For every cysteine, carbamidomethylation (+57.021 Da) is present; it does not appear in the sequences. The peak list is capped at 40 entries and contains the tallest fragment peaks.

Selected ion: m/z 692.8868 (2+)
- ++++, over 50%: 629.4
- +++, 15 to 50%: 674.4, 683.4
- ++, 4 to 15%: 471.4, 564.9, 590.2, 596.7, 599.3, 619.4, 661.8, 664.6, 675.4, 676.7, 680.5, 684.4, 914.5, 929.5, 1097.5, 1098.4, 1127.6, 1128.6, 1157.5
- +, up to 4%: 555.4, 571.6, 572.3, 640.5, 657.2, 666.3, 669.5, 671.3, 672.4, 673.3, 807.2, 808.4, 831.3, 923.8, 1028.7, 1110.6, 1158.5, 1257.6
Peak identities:
471.4 y4
572.3 y5 +T
929.5 y8 +VEE
1028.7 y9 +V
1157.5 y10 +E
555.4 b5
914.5 b8 +EET
1110.6 b10 +PV
683.4 y6-H2O
1158.5 y10 iso1
ID: KVEVVEETPVQK [0.99]
PTMs: none
Calculated mass: 1383.7609 Da
Intensity explained: 19%
Bond coverage: 7 of 11
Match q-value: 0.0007
From protein: AB hydrolase-1 domain-containing protein (KP509_20G060200, A0A8T2SHV1)
Position in protein: 58-69
Organism: Ceratopteris richardii
Neutral mass: 1383.759 Da
Stretches of unproven order: K1-V2, P9-V10, Q11-K12

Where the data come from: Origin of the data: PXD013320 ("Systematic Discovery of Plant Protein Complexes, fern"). Sampled organism(s): Ceratopteris richardii. Experimental condition: run type: fraction series; material: frond extract; extract: native extract, size exclusion chromatography. The digest was prepared with trypsin. Data were collected on Orbitrap Fusion. Fragments were measured at unit resolution, so match them within 0.5 m/z.